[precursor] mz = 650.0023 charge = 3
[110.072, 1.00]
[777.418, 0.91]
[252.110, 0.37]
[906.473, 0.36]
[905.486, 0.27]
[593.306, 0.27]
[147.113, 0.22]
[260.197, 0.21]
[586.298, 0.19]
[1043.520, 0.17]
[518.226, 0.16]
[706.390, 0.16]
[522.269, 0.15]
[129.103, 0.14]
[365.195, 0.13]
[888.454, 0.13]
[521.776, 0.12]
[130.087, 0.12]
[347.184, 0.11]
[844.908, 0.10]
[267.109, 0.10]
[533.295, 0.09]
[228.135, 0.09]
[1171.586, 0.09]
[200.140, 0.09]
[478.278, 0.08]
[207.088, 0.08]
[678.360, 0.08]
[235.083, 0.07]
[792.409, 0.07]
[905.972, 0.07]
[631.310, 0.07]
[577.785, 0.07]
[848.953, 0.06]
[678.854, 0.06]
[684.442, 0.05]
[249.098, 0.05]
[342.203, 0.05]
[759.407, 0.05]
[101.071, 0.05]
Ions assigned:
mz,ion
147.11,y1 +K
260.20,y2 +I
533.30,y5 +SGE
1043.52,y9
792.41,y14++
848.95,y15++ +L
905.97,y16++ +N
252.11,b2 +HN
365.20,b3 +L
478.28,b4 +I
593.31,b5 +D
706.39,b6 +I
905.49,b8 +AQ
521.78,b9++ +H
1171.59,b10 +E
586.30,b10++
844.91,b15++
129.10,y1-H2O
130.09,y1-NH3
235.08,b2-NH3
347.18,b3-H2O
888.45,b8-NH3
577.79,b10-NH3++
200.14,internal-NL-CO
228.14,internal-NL
249.10,internal-HE-H2O
267.11,internal-HE
342.20,internal-LID
518.23,internal-PFSGE
631.31,internal-PFSGEI
101.07,Imm-Q
110.07,Imm-H
Assignment: HNLIDIAQHEPFSGEIK, 98%
Modifications: none; Theoretical neutral mass: 1946.9850 Da; Mass error: +0.0 ppm; Backbone bonds with an ion: 12 of 16; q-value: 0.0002; From protein: DUF3634 domain-containing protein (VC_1480, Q9KS03); Species: Vibrio cholerae; Order taken from the database: A7-Q8, P11-F12, S13-E15

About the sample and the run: The origin of the sample is Vibrio cholerae O1 biovar El Tor str. N16961. Sample details: strain: N16961; material: membrane fraction; fraction: gel band 10. Digestion enzyme: trypsin. MS/MS acquired on Orbitrap Fusion Lumos.